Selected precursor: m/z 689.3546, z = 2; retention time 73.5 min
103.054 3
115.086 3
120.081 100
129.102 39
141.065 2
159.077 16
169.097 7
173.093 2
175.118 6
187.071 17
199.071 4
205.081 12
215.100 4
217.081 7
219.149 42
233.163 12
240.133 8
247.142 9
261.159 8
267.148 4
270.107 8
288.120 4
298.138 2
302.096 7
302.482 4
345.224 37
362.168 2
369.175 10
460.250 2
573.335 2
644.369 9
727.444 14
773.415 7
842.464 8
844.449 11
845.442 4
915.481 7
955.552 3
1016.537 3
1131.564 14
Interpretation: FVDTAAEALDLRG, 99%
PTMs: none | Calculated mass: 1376.6936 Da | Precursor mass error: +0.8 ppm | Share of listed intensity explained: 59% | Cleavages seen: 9 of 12 | Neutral mass: 1376.695 Da
What each peak is: 120.08 -> immonium F, 219.15 -> a2, 345.22 -> y3, 1131.56 -> y11, 844.45 -> y8, 247.14 -> b2, 644.37 -> y6, 270.11 -> internal-DTA-H2O, 915.48 -> y9, 217.08 -> internal-DT, 773.42 -> y7, 215.10 -> internal-VD, 199.07 -> internal-DT-H2O, 288.12 -> internal-DTA, 1016.54 -> y10, 573.34 -> y5, 460.25 -> y4, 173.09 -> internal-TA, 362.17 -> b3

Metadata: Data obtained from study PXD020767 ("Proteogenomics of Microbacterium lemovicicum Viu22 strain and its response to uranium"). Sample origin: Microbacterium sp. LEw-1055. Shotgun proteomics of the bacterium Microbacterium lemovicicum Viu22 exposed to 10 µM uranyl nitrate versus an untreated control, sampled at 30 min, 4 h and 24 h. Proteins were identified against a database derived from the strain's complete genome. Experimental condition: strain: Viu22. Peptides were produced with trypsin as the protease. The mass spectrometer used for acquisition was Q Exactive HF.